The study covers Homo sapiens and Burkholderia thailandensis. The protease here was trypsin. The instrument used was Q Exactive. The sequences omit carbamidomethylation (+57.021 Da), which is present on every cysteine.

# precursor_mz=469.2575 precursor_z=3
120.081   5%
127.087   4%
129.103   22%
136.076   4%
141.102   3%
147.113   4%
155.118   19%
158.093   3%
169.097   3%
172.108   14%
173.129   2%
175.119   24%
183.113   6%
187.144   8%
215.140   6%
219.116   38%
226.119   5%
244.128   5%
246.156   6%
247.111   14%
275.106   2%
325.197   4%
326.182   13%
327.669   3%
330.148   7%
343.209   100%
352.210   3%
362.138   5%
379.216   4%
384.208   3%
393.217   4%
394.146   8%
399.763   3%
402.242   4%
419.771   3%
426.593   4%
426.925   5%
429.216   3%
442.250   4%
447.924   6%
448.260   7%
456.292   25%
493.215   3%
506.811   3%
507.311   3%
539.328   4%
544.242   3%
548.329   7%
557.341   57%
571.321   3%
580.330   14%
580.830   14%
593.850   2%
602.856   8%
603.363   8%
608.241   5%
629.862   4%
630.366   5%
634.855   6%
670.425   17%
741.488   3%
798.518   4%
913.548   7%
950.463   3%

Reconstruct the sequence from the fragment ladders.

Precursor neutral mass is 1404.751 Da (m/z 469.2575, charge state 3+).

y series, read from the C-terminus, beginning at water plus a proton (19.018):
y1 175.119: +156.101 = R
y2 246.156: +71.037 = A
y3 343.209: +97.053 = P
y4 456.292: +113.083 = L/I
y5 557.341: +101.049 = T
y6 670.425: +113.084 = L/I
y7 798.518: +128.093 = K
y8 913.548: +115.030 = D
End of the y ladder to MH+: 492.21 = a gap (residues unknown)

For the b series, read from the N-terminus and start from a proton (1.007):
b2 247.111: +246.104 = a gap (could be M(+15.99) + V, in either order)
b3 394.146: +147.035 = M(+15.99)
b4 493.215: +99.069 = V
b5 608.241: +115.026 = D
b ion 950.463: +342.222 = a gap (residues unknown)

These singly charged ions give only part of the sequence: (246.104 Da)M[+15.9949]VDKLTLPAR. L = Leu or Ile.

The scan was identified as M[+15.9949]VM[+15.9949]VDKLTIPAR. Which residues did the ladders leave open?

M[+15.9949]V accounts for the 246.104 gap (calc. 246.104).
Calculated mass 1404.747 Da; observed 1404.751 Da.

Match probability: 0.99
Interpreted peaks: 141.102 -> internal-PA-CO, 158.093 -> y1-NH3, 169.097 -> internal-PA, 172.108 -> y3 2+, 175.119 -> y1, 183.113 -> b2-CH4SO, 187.144 -> internal-LT-CO, 215.140 -> internal-LT, 219.116 -> a2, 244.128 -> internal-DK, 246.156 -> y2, 247.111 -> b2, 325.197 -> y3-H2O, 326.182 -> y3-NH3, 330.148 -> b3-CH4SO, 343.209 -> y3, 362.138 -> internal-M[+15.9949]VD, 394.146 -> b3, 399.763 -> y7 2+, 429.216 -> b4-CH4SO, 447.924 -> prec-CH4SO 3+, 448.260 -> prec-CH4SO 3+ 13C, 456.292 -> y4, 493.215 -> b4, 506.811 -> y9 2+, 507.311 -> y9 2+ 13C, 539.328 -> y5-H2O, 544.242 -> b5-CH4SO, 548.329 -> y10-CH4SO 2+, 557.341 -> y5, 571.321 -> y10-H2O 2+, 580.330 -> y10 2+, 580.830 -> y10 2+ 13C, 608.241 -> b5, 629.862 -> y11 2+, 630.366 -> y11 2+ 13C, 670.425 -> y6, 798.518 -> y7, 913.548 -> y8, 950.463 -> b8